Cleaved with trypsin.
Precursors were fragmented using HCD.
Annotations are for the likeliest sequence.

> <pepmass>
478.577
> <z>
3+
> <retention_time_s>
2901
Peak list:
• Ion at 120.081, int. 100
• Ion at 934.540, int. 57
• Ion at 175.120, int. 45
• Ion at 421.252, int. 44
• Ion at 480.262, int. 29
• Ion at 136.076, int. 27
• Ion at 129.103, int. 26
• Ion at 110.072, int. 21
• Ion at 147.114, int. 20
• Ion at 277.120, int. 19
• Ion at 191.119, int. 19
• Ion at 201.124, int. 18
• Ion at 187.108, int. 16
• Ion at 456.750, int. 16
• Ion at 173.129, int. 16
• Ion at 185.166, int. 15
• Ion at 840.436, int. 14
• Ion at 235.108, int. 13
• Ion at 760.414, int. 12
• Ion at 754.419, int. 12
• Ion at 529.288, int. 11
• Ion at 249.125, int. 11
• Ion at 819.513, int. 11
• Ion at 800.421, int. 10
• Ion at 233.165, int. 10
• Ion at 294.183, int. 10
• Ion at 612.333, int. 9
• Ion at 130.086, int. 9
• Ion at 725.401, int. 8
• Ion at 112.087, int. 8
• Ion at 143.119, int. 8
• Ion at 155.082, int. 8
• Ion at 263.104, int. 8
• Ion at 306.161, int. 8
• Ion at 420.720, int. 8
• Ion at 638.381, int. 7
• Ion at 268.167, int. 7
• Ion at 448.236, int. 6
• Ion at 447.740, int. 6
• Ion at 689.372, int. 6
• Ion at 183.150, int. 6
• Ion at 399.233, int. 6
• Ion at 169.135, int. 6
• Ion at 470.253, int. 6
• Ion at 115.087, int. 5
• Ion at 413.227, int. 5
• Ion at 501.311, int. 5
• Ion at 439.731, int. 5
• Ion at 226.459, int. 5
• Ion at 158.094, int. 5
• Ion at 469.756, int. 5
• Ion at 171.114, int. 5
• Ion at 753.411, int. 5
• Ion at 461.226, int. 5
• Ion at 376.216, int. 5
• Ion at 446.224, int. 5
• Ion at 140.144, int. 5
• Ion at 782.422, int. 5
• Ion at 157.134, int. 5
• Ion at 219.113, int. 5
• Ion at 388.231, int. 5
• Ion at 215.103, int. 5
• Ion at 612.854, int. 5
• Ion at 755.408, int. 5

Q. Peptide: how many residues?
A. The peptide has 13 residues.

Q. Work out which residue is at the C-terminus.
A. R, arginine.

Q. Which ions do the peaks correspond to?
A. 175.120 = y1+, 388.231 = y4+, 501.311 = y5+, 638.381 = y6+, 753.411 = y7+, 840.436 = y8+, 420.720 = y8++, 219.113 = b2+, 158.094 = y1-NH3+, 191.119 = a2+, 110.072 = immonium H, 112.087 = immonium R-NH3, 120.081 = immonium F

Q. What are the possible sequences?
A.
1) AFDFISDHLAAAR: 99%

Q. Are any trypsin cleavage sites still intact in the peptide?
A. No missed sites.